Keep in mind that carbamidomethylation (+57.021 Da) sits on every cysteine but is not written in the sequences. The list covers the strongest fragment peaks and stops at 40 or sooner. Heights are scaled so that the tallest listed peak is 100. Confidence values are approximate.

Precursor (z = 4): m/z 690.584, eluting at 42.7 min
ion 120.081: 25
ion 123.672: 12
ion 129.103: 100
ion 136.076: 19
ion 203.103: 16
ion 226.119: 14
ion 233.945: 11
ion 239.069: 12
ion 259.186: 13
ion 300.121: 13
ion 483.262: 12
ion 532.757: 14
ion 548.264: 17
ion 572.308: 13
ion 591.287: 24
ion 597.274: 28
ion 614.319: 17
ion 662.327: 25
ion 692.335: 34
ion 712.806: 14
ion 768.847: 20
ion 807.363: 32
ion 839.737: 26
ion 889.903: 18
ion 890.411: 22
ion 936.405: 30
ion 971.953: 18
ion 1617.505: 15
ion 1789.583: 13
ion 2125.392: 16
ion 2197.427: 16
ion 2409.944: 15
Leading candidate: DKKEAVFYNKLDDEKEDTSNSQR
Assignment confidence: 90%
Modified residues: none; Theoretical neutral mass: 2758.3046 Da; Bonds covered: 9 of 22; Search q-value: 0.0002; Protein: Sulfide:quinone oxidoreductase, mitochondrial (LOC113494746, A0A7E5VLC4); Protein positions: 259-281; Measured neutral mass: 2758.307 Da
What each peak is:
  120.081 immonium F
  136.076 immonium Y
  226.119 b2-H2O
  483.262 b4-H2O
  532.757 y9(2+)
  572.308 b5
  591.287 y5
  597.274 y10(2+)
  692.335 y6
  768.847 y13(2+)
  807.363 y7
  889.903 y15(2+)
  890.411 y15(2+) iso1
  936.405 y8

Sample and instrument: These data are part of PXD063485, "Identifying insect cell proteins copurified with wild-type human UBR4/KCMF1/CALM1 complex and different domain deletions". Organism(s): Trichoplusia ni. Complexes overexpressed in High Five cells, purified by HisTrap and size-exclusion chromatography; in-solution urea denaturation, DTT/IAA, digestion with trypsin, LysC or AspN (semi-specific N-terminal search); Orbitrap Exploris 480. Conditions of this sample: strain: High Five cells; material: purified recombinant human UBR4/KCMF1/CALM1 complex with copurified insect proteins; extract: HisTrap affinity and size-exclusion purification. Digestion was done with Asp-N. Run on Orbitrap Exploris 480, fragmented with HCD.